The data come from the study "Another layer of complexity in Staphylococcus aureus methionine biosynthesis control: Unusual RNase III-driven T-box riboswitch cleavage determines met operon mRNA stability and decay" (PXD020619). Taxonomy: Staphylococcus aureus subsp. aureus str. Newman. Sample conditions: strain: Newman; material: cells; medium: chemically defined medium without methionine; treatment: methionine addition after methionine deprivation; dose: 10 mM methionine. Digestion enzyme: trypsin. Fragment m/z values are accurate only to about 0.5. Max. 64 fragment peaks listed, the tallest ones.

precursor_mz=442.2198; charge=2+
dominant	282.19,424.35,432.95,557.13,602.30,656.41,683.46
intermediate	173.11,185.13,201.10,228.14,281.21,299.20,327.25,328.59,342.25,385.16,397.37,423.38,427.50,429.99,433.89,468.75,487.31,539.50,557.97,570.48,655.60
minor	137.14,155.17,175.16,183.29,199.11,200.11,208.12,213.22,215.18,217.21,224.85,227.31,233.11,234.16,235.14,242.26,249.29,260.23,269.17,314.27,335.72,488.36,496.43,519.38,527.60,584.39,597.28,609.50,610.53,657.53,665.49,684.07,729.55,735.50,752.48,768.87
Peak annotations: y1 185.13 | a3 200.11 | b3 228.14 | y2 282.19 | a4 299.20 | b4 327.25 | y5++ 328.59 | y6++ 385.16 | y3 397.37 | parent-H2O++ 432.95 | b5 487.31 | b5 13C 488.36 | y4 557.13 | y4 13C 557.97 | b6-H2O 584.39 | b6 602.30 | y5 656.41 | y5 13C 657.53
Rank 1: GGIVC[Carbamidomethyl]DPR[Label:13C(6)15N(4)]
Confidence: 99%
Modified residues: carbamidomethylation on C5 and a heavy SILAC label on R8
Molecular formula: C29[13C]6H60N8[15N]4O12S
Theoretical neutral mass: 882.4257 Da
Mass error: -0.7 ppm
Share of listed intensity explained: 63%
Bonds covered: 6 of 7
Protein match: NAD-specific glutamate dehydrogenase (gluD, Q99VD0)
Measured neutral mass: 882.425 Da
Order not shown by the fragments: none